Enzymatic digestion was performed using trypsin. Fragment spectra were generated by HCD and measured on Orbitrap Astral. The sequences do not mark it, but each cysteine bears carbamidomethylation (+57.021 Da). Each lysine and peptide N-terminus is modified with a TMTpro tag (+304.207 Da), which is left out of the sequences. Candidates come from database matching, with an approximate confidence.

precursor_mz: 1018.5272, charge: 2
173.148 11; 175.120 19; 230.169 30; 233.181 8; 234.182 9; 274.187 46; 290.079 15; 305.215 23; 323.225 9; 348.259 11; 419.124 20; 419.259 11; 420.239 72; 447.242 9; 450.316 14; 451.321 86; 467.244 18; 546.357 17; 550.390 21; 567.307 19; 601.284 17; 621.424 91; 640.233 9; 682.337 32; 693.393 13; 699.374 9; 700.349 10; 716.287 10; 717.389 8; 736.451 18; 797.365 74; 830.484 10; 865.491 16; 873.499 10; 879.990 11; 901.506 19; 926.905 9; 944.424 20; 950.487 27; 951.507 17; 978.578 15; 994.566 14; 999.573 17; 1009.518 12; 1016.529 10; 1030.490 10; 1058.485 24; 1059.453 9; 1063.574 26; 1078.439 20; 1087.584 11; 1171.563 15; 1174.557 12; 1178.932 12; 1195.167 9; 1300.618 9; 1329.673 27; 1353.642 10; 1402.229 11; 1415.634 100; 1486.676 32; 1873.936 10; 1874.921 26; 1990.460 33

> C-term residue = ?
Lysine [K].

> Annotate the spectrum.
451.32	y1 +K
550.39	y2 +V
621.42	y3 +A
736.45	y4 +D
865.49	y5 +E
978.58	y6 +L
420.24	b1 +D
567.31	b2 +F
682.34	b3 +D
797.37	b4 +D
944.42	b5 +F
1058.49	b6 +N
1171.56	b7 +L
1300.62	b8 +E
1415.63	b9 +D
1486.68	b10 +A
1009.52	parent-H2O^2
305.22	intact tag

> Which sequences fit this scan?
DFDDFNLEDAVK
Estimated probability: 99%